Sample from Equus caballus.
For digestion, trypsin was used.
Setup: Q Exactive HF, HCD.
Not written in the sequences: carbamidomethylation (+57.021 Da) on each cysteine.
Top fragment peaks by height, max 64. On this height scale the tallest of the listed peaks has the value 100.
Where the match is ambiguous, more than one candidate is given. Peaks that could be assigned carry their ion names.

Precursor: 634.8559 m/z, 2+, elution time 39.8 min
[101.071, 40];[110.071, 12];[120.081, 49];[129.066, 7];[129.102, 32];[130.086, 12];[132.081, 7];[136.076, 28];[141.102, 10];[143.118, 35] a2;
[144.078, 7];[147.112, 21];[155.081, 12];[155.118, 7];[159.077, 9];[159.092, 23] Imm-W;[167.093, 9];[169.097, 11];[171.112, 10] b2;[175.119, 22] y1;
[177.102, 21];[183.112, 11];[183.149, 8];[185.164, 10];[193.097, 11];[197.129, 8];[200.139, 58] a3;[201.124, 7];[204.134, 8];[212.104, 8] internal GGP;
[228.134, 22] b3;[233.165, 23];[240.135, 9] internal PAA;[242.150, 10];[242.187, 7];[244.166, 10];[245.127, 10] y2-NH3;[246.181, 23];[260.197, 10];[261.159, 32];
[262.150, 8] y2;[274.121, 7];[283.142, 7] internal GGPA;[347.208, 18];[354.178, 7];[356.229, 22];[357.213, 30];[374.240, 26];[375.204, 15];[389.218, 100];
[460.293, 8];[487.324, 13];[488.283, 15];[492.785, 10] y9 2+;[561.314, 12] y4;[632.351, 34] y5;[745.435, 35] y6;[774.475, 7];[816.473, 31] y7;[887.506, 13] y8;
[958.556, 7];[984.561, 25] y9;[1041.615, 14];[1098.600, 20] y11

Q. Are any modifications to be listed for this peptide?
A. No reportable modification.

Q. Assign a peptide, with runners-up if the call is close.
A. GLGGPAAIAWISR 99%

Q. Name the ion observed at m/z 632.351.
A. m/z 632.351 corresponds to y5, i.e. the last 5 residues (AWISR), charge 1+.

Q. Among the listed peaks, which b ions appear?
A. b2 and b3.